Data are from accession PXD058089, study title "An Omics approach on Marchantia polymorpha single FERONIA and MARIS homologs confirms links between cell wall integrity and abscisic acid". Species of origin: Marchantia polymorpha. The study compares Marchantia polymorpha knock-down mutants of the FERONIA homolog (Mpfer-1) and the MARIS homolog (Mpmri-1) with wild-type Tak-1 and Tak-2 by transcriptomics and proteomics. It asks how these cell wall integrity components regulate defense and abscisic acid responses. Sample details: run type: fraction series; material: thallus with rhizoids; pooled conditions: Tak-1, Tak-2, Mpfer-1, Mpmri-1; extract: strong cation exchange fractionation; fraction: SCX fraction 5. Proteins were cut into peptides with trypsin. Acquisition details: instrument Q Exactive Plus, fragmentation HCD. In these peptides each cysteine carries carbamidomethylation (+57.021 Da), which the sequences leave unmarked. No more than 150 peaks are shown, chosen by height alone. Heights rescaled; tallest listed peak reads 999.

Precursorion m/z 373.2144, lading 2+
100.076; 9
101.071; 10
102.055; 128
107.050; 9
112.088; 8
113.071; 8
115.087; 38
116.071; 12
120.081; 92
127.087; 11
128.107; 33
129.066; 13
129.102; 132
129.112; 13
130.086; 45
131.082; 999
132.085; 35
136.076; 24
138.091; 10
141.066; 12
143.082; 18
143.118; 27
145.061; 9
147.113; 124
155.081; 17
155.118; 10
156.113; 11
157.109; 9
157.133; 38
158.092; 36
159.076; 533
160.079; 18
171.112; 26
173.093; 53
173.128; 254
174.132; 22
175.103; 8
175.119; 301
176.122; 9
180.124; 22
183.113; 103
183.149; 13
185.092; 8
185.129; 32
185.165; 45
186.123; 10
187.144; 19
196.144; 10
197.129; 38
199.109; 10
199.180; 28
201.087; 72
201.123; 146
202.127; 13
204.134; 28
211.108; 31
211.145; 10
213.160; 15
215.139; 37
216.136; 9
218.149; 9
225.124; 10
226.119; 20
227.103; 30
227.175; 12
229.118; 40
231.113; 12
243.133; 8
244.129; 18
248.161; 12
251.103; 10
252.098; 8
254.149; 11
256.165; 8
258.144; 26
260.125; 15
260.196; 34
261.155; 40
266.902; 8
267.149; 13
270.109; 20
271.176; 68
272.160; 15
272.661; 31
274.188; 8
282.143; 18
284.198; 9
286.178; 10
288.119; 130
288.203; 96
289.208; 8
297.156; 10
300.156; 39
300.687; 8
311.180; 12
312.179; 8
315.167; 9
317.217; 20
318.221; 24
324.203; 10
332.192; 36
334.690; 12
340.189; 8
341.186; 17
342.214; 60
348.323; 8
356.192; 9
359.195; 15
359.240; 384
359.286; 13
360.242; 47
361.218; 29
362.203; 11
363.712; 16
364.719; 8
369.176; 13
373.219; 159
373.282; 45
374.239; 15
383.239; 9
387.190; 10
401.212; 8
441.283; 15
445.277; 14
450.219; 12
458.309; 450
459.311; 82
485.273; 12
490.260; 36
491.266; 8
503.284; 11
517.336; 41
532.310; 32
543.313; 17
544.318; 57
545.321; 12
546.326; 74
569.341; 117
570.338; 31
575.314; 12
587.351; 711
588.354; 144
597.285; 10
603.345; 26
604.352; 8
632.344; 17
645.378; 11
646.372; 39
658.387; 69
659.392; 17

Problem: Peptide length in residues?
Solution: 7 residues long.

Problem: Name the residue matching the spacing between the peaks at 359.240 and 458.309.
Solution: Observed difference: 99.069. Matching residue: valine (V). Residue mass: 99.068.

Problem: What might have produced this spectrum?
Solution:
  SAEVALR, 99%

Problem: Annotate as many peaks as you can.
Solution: 175.119 y1 | 288.203 y2 | 359.240 y3 | 458.309 y4 | 587.351 y5 | 658.387 y6 | 159.076 b2 | 288.119 b3 | 387.190 b4 | 157.109 y1-H2O | 158.092 y1-NH3 | 271.176 y2-NH3 | 342.214 y3-NH3 | 441.283 y4-NH3 | 569.341 y5-H2O | 141.066 b2-H2O | 270.109 b3-H2O | 369.176 b4-H2O | 131.082 a2 | 260.125 a3 | 359.195 a4 | 143.118 internal VA-CO | 157.133 internal AL-CO | 171.112 internal VA | 173.093 internal AE-CO | 185.129 internal AL | 201.087 internal AE | 201.123 internal EV-CO | 211.108 internal EV-H2O | 229.118 internal EV | 282.143 internal AEV-H2O | 284.198 internal VAL | 300.156 internal AEV | 102.055 Imm-E | 112.088 Imm-R-NH3 | 132.085 a2 iso1 | 160.079 b2 iso1 | 176.122 y1 iso1 | 202.127 internal EV-CO iso1 | 289.208 y2 iso1 | 360.242 y3 iso1 | 459.311 y4 iso1 | 588.354 y5 iso1 | 659.392 y6 iso1